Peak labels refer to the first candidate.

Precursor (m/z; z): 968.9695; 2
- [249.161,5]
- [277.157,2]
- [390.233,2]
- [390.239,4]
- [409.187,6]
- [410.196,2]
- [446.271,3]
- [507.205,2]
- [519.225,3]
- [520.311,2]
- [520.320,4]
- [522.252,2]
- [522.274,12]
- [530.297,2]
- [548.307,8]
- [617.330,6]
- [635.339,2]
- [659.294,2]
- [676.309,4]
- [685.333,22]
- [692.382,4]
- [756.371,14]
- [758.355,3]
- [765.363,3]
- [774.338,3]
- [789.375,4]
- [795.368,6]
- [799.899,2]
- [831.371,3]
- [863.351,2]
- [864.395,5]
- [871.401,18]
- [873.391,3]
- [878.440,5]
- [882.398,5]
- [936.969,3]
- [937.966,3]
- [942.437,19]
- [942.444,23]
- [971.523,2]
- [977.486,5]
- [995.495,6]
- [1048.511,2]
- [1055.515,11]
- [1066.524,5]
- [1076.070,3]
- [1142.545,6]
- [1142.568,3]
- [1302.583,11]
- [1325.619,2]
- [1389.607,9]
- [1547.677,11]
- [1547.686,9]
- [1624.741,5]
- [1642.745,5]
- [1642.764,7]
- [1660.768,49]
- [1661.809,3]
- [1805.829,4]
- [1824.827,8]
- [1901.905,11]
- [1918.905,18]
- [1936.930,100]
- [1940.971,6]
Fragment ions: 249.16 (a2+) | 277.16 (b2+) | 390.24 (b3+) | 409.19 (y3+) | 520.31 (a5+) | 522.27 (y4+) | 530.30 (b5-H2O+) | 548.31 (b5+) | 617.33 (b6-H2O+) | 635.34 (b6+) | 685.33 (y5+) | 756.37 (y6+) | 774.34 (y14++) | 795.37 (b7+) | 864.40 (b8-H2O+) | 871.40 (y7+) | 878.44 (y8-CH4SO+) | 882.40 (b8+) | 942.44 (y8+) | 977.49 (b9-H2O+) | 995.50 (b9+) | 1048.51 (b10-H2O+) | 1055.52 (y9+) | 1066.52 (b10+) | 1142.55 (y10+) | 1302.58 (y11+) | 1325.62 (y12-CH4SO+) | 1389.61 (y12+) | 1547.69 (y14+) | 1642.76 (y15-H2O+) | 1660.77 (y15+) | 1805.83 (y16-H2O+)
Best hit: LYLGTSC(+57.02)SLADAYLM(+15.99)SR (99%)
Modified residues: carbamidomethylation on C7 and oxidation on M15; Theoretical neutral mass: 1935.9070 Da; Error: +9.0 ppm; Backbone bonds with an ion: 12 of 16; Observed mass: 1935.924 Da

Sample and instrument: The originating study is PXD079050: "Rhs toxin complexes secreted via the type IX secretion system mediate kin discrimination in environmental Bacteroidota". Source organism: Chryseobacterium nematophagum. The peptides come from proteins digested with trypsin. Instrument of acquisition: timsTOF HT.